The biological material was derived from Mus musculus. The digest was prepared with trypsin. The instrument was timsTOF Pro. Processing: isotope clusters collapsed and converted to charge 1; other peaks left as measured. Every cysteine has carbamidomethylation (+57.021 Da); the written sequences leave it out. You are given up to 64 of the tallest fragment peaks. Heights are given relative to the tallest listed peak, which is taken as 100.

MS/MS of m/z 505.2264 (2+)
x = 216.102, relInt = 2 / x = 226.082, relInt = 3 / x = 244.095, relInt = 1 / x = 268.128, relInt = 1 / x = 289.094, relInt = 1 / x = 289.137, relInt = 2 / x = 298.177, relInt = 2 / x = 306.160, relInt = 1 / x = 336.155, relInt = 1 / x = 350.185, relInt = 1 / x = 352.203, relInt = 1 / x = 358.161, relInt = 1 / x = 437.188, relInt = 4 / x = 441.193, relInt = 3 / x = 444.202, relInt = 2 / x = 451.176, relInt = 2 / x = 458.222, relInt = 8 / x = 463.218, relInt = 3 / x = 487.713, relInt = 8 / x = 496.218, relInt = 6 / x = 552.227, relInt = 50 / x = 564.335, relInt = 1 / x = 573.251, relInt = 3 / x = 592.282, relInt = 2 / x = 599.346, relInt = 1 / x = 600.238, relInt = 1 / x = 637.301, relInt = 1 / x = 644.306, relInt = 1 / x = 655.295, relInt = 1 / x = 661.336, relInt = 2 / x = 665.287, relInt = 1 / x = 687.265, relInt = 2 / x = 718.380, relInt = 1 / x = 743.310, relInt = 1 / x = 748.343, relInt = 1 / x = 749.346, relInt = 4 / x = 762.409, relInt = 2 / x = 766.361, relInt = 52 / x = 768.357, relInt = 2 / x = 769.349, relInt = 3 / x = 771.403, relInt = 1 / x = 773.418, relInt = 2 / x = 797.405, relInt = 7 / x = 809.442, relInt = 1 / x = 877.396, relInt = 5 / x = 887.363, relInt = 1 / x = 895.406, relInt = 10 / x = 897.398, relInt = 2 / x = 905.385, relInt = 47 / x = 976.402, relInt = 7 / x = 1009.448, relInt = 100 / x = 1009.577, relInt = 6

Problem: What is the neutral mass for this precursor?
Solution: Subtract 1.00728 from the m/z and multiply the result by 2: 1008.438 Da.

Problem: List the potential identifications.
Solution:
- NEK[hydroxyisobutyryl]DMMR | 0.90

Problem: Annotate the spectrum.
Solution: 306.160 [y2], 552.227 [y4], 766.361 [y5], 895.406 [y6], 244.095 [b2], 458.222 [b3], 573.251 [b4], 289.137 [y2-17], 748.343 [y5-18], 877.396 [y6-18], 226.082 [b2-18], 441.193 [b3-17], 687.265 [b5-17], 216.102 [a2], 496.218 [prec-18^2], 1009.448 [prec]